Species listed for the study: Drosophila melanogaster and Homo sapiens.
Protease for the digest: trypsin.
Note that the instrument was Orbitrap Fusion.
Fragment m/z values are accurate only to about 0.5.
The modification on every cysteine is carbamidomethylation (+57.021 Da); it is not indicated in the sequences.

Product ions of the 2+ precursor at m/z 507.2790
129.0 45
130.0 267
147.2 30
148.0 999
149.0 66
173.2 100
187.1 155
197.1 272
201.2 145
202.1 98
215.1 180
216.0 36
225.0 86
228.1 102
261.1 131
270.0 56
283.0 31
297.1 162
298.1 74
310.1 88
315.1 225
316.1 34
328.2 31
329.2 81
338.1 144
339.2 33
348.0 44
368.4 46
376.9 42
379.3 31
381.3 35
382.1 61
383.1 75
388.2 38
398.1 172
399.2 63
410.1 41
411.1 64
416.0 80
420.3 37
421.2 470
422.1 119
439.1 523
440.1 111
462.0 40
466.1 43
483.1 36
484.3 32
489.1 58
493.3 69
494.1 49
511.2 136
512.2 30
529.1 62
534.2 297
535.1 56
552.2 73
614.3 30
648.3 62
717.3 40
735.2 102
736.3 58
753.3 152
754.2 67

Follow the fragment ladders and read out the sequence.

The precursor is at m/z 507.2790, its charge is 2+, and its neutral mass is 1012.543 Da.

In the y series, reading runs from the C-terminus and begins at water plus a proton (19.018):
y1 148.0: +129.0 = E
y2 261.1: +113.1 = L/I
y3 348.0: +86.9 = S
Last y -> MH+ (whole peptide): 665.6 = an open gap

b series, reading in from the N-terminus, initial value a proton (1.007):
b2 225.0: +224.0 = a gap that could be H + S
b3 338.1: +113.1 = L/I
b4 439.1: +101.0 = T
b5 552.2: +113.1 = L/I
b7 753.3: +201.1 = a gap that could be N + S
Final b -> MH+ less water: 242.2 = a gap that could be E + L/I, or K/Q + N

Joining the ladders at b 552.2 and y 348.0: 114.4 = N

That gives [224.0]LTLNSLE; these steps do not settle the rest. I and L are not distinguished.

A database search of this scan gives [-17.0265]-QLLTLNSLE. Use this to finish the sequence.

[-17.0265]-QL weighs 224.116, for the gap of 224.0.
Calculated mass 1012.544 Da; observed 1012.543 Da.

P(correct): 0.99
Peak identities: y1-H2O+ = 130.0; y1+ = 148.0; a2+ = 197.1; b2+ = 225.0; y2+ = 261.1; a3+ = 310.1; b3+ = 338.1; y3+ = 348.0; a4+ = 411.1; b4-H2O+ = 421.2; b4+ = 439.1; b4+ 13C = 440.1; b5-H2O+ = 534.2; b5+ = 552.2; b6-H2O+ = 648.3; b7+ = 753.3; b7+ 13C = 754.2